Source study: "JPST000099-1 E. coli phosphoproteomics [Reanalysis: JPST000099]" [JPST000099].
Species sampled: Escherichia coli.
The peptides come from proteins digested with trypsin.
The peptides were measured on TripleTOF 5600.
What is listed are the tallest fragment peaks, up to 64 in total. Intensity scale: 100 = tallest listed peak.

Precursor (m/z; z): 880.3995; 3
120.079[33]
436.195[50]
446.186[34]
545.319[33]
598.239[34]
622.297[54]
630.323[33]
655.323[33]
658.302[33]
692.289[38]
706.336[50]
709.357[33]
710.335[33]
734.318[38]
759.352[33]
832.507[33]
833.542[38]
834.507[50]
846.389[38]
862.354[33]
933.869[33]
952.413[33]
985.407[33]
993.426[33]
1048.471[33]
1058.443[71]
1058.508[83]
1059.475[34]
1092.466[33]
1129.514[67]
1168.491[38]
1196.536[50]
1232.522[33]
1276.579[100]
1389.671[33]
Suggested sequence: ASTQELEDM[+15.9949]ASALFASDFSSVSSDK
Estimated probability: 90%
Competing matches: -
Calculated monoisotopic mass: 2638.1592 Da | Intensity explained: 35% | Bond coverage: 8 of 24 | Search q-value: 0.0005 | Source protein: Protein FdhE (fdhE, Q8X8B9) | Taxon: Escherichia coli | Residues whose order the peaks leave open: A1-E7, D8-A10, S11-A12, S16-S19, S20-V21, S22-K25
Labelled peaks:
immonium F	120.079
y4	436.195
y6	622.297
b7	759.352
y10	1058.443
b10	1092.466
y11	1129.514
b12-H2O	1232.522
y12	1276.579
y13	1389.671